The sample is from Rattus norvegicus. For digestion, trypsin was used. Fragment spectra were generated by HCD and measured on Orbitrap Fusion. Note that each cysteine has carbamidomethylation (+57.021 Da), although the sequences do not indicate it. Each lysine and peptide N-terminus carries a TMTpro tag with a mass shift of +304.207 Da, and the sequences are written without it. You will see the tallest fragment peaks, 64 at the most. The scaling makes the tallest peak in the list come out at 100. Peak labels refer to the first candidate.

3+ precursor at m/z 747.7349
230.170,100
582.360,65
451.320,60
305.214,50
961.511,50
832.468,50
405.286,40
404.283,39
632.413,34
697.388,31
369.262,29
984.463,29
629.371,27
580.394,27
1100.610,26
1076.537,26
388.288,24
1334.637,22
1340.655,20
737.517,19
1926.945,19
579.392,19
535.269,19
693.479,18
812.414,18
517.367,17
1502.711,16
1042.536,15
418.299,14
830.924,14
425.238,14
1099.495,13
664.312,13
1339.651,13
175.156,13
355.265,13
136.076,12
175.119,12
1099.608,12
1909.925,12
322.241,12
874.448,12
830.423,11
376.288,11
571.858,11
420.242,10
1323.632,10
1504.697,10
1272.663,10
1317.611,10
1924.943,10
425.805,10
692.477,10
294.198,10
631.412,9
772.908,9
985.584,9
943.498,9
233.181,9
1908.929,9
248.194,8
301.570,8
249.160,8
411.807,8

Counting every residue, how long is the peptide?
The peptide has 11 residues.

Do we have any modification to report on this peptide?
No, none to report.

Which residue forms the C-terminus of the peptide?
It is lysine (K).

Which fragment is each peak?
582.360 = y2; 451.320 = y1; 305.214 = cleaved tag; 697.388 = y3; 369.262 = b1 2+; 984.463 = y6; 629.371 = b5 2+; 737.517 = b1; 812.414 = y4; 830.924 = b9 2+ isotope; 1099.495 = y7; 136.076 = immonium Y; 830.423 = b9 2+; 571.858 = b4 2+; 425.805 = b2 2+; 772.908 = b8 2+

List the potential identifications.
KIYEDGDDDMK - confident
Probable co-eluting peptide: DDEPLYIGNR [z=2] - 175.119 = y1; 535.269 = b2; 664.312 = b3; 832.468 = y7; 874.448 = b5; 961.511 = y8; 1076.537 = y9